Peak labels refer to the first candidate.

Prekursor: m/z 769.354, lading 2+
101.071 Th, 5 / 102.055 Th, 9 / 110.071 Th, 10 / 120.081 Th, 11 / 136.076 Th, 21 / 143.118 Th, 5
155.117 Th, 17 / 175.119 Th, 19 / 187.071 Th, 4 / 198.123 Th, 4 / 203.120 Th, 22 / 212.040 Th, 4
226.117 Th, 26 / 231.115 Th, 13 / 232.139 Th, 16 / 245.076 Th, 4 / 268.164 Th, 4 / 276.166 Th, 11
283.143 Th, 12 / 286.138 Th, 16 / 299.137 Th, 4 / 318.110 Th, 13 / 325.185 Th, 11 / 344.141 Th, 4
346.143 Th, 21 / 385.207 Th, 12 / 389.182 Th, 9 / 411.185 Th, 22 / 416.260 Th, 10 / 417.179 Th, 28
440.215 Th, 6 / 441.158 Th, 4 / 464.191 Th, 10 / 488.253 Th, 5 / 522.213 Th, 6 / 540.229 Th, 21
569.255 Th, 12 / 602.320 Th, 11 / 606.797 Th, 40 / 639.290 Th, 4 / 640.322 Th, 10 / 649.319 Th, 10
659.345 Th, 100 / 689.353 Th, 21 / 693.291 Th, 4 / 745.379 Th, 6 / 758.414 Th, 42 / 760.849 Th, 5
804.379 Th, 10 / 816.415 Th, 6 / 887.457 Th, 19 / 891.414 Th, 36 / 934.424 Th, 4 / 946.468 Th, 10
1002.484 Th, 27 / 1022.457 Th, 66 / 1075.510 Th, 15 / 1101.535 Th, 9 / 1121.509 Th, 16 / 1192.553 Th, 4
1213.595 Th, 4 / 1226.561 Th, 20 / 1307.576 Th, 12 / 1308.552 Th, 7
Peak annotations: imm E at 102.055; y1 at 175.119; a2 at 203.120; b2 at 231.115; y2 at 276.166; int. DAV at 286.138; int. MDA at 318.110; b3 at 346.143; a4 at 389.182; b4 at 417.179; y6 at 689.353; p-NH3++ at 760.849; y7 at 804.379; y8 at 891.414; y9 at 1022.457; y10 at 1121.509; y11 at 1192.553; y12 at 1307.576
Rank 1: VMDAVMSDGNLETR
Est. probability: 0.99
PTMs: none; Chemical formula: C61H104N18O24S2; Calculated monoisotopic mass: 1536.6912 Da; Bonds covered: 9 of 13; Residues whose order the peaks leave open: V1-M2, G9-E12

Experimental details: The analysed material came from Homo sapiens. The sample: material: colorectal tissue, microdissected cells (FFPE); clinical group: normal mucosa. Enzymatic digestion was performed using trypsin. Note that fragmentation was by HCD.